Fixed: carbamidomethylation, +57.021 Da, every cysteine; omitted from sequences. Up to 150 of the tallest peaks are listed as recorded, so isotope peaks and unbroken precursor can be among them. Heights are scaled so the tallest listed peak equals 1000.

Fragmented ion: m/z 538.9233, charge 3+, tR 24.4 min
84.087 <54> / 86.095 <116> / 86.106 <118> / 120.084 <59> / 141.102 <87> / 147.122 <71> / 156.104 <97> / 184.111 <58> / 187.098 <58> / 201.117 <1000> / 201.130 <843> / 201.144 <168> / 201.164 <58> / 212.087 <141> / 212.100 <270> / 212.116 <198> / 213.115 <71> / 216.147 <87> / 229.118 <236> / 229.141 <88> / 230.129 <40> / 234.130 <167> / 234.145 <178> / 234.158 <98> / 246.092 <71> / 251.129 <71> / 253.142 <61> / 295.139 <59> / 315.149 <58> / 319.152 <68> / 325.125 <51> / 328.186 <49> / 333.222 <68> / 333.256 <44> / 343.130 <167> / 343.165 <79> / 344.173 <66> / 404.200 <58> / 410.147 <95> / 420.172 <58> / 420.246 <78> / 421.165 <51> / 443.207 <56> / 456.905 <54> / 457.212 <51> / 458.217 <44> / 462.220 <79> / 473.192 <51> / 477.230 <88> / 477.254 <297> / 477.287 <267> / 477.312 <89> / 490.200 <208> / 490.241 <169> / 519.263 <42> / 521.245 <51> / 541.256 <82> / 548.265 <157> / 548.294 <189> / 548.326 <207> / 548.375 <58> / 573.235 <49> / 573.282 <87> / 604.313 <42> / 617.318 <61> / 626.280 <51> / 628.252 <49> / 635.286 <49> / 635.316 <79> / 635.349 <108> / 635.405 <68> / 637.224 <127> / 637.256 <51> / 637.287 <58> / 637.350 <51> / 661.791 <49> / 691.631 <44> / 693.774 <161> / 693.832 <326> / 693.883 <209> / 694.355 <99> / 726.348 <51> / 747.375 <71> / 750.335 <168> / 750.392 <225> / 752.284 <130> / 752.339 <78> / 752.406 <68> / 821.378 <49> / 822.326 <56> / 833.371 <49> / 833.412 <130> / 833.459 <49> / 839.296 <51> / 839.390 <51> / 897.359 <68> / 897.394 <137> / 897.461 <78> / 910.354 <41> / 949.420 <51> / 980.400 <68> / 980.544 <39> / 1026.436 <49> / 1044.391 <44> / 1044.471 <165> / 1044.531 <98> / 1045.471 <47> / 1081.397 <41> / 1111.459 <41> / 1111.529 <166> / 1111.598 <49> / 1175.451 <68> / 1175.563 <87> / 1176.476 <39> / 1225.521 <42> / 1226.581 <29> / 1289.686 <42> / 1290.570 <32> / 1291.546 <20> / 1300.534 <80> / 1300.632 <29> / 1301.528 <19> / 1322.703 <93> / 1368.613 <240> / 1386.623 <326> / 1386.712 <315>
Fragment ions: 86.10 imm(L/I), 120.08 imm(F), 201.13 a2, 229.12 b2, 230.13 y5-H2O²⁺, 234.15 y2, 333.22 y3, 420.25 y4, 477.25 y5, 548.29 y6, 617.32 y7-H2O, 635.35 y7, 637.26 internal-PNMFM[+15.9949], 693.83 y13²⁺, 750.34 y8, 752.28 internal-PNMFM[+15.9949]D, 833.41 y9-CH4SO, 897.39 y9, 980.40 b8, 1026.44 y10-H2O, 1044.47 y10, 1045.47 y10 M+1, 1368.61 y13-H2O, 1386.62 y13
Hits:
#1 DIPNMFM[+15.9949]DSAGSVSK (probable, 90%)
#2 DIPNM[+15.9949]FMDSAGSVSK (unlikely, 5%)
Localization is not certain.
Formula: C67H107N17O25S2
Calculated mass: 1613.7065 Da
Share of listed intensity explained: 30%
Backbone bonds with an ion: 10 of 14
Order not shown by the fragments: D1-I2, P3-M5, S14-K15

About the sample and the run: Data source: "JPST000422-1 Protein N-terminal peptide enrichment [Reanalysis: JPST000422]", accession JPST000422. Development of CHAMP, a method enriching protein N-terminal peptides by TrypN digestion followed by strong cation exchange chromatography without chemical derivatization. These runs are gradient SCX fractions of TrypN-digested HEK293T cell lysate peptides, each analysed by nanoLC-MS/MS to map where N-terminal and internal peptides elute. Sample conditions: run type: fraction series; organism: Homo sapiens; strain: HEK293T; material: cells; extract: TrypN digest, SCX salt gradient fractionation; fraction: SCX fraction 16. Digestion of the proteins employed trypsin. Instrument | Orbitrap Fusion Lumos.